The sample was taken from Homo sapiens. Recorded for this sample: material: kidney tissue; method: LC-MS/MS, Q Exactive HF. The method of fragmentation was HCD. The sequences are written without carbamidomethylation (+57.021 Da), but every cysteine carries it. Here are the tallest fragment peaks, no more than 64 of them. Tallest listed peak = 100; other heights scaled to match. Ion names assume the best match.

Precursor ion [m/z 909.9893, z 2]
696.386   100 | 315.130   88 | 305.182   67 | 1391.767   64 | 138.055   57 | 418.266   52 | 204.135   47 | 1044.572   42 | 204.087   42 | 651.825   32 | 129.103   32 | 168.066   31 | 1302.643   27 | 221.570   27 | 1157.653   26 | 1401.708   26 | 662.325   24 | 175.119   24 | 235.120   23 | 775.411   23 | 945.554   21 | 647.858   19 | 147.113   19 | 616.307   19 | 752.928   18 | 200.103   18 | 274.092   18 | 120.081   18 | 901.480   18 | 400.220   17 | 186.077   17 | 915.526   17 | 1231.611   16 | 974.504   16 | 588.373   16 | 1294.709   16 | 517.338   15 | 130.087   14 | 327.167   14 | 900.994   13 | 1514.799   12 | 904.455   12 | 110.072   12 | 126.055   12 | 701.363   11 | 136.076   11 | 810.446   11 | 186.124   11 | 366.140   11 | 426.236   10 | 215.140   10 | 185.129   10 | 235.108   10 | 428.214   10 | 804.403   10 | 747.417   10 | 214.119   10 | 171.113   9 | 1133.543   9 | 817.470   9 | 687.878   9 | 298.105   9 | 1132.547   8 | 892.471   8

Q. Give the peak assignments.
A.
* 147.113 = y1 +K
* 204.135 = y2 +G
* 305.182 = y3 +T
* 418.266 = y4 +L
* 517.338 = y5 +V
* 588.373 = y6 +A
* 915.526 = y10
* 1044.572 = y11 +E
* 1157.653 = y12 +I
* 1294.709 = y13 +H
* 647.858 = y13^2
* 1391.767 = y14 +P
* 696.386 = y14^2
* 752.928 = y15^2 +L
* 810.446 = y16^2 +D
* 200.103 = b2 +AQ
* 315.130 = b3 +D
* 428.214 = b4 +L
* 662.325 = b6 +PH
* 775.411 = b7 +I
* 904.455 = b8 +E
* 1132.547 = b11 +NGG
* 1231.611 = b12 +V
* 616.307 = b12^2
* 1302.643 = b13 +A
* 651.825 = b13^2
* 1401.708 = b14 +V
* 701.363 = b14^2
* 1514.799 = b15 +L
* 129.103 = y1-H2O
* 130.087 = y1-NH3
* 186.124 = y2-H2O
* 687.878 = y14-NH3^2
* 298.105 = b3-NH3
* 400.220 = a4
* 747.417 = a7
* 901.480 = precursor-NH3^2
* 171.113 = internal VA
* 214.119 = internal GGV
* 215.140 = internal LT
* 235.120 = internal PH
* 110.072 = imm. H
* 1133.543 = b11+i

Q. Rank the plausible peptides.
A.
1. AQDLPHIENGGVAVLTGK	firm

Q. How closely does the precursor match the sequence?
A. The mass error is +0.3 ppm, as the calculated m/z is 909.9891.

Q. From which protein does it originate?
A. Apoptosis-inducing factor 1, mitochondrial (AIFM1, O95831), residues 214 to 231.

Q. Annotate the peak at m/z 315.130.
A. The signal at m/z 315.130 is annotated b3: the first 3 residues (AQD), charge 1+.